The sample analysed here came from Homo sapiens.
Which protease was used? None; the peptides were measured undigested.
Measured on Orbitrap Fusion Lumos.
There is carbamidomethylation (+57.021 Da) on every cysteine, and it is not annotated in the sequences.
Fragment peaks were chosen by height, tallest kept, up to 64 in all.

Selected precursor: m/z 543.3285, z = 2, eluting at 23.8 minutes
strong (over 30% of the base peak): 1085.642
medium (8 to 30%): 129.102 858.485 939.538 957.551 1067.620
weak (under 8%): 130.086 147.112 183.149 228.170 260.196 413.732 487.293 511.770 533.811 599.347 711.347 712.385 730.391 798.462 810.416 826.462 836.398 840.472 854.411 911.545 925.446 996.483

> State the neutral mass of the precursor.
1084.642 Da, i.e. (m/z − 1.00728) × 2.

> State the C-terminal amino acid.
K, lysine.

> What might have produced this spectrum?
KVKMTTHLK
ID confidence: almost certain
Alternative assignments: none close

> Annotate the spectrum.
p (1085.642), y7 (858.485), y8 (957.551), y1-H2O (129.102), b8 (939.538), y6 (730.391), a8 (911.545), b7 (826.462), y1 (147.112), b2 (228.170), y2 (260.196), a7 (798.462), y6-H2O (712.385), y5 (599.347), y7-H2O (840.472), y1-NH3 (130.086), b7++ (413.732)

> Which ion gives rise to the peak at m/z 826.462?
You are looking at b7 at m/z 826.462, which corresponds to the first 7 residues (KVKMTTH), charge 1+.